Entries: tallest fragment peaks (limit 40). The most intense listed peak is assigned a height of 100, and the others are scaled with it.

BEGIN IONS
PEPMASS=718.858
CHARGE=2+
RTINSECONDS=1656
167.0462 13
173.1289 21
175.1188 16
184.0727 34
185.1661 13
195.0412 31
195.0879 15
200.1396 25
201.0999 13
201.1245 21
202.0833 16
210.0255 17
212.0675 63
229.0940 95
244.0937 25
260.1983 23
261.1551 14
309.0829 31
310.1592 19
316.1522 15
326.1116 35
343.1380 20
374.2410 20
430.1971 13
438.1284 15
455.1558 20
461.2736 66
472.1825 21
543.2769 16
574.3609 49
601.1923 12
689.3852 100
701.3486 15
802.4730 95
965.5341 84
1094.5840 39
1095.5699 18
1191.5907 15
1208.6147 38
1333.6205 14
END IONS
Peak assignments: 260.1983 = y2+ +IK, 374.2410 = y3+ +N, 461.2736 = y4+ +S, 574.3609 = y5+ +I, 689.3852 = y6+ +D, 802.4730 = y7+ +I, 965.5341 = y8+ +Y, 1094.5840 = y9+ +E, 1208.6147 = y10+ +N, 229.0940 = b2+ +NN, 343.1380 = b3+ +N, 472.1825 = b4+ +E, 1191.5907 = y10-NH3+, 212.0675 = b2-NH3+, 326.1116 = b3-NH3+, 455.1558 = b4-NH3+, 201.0999 = a2+, 173.1289 = int(IS-CO), 184.0727 = int(SN-H2O), 201.1245 = int(IS), 202.0833 = int(SN), 244.0937 = int(NE), 316.1522 = int(DIS), 430.1971 = int(DISN)
Proposed sequence: NNNEYIDISNIK
Estimated confidence: 99%
Elemental formula: C61H97N17O23 | Matched intensity: 77% | Cleavages seen: 9 of 11 | Residues the ladder does not order: I11-K12

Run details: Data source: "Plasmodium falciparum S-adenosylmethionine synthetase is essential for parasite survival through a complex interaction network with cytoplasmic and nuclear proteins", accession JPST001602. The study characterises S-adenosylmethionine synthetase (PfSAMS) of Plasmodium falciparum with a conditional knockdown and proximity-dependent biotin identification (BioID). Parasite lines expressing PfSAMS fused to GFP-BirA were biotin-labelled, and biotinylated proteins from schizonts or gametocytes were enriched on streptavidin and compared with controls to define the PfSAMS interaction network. Conditions of this sample: organism: Plasmodium falciparum; strain: NF54; extract: streptavidin pull-down of biotinylated proteins; method: nanoLC-MS/MS Orbitrap Exploris 480 DDA positive mode. The digesting enzyme was trypsin. Fragmentation = HCD.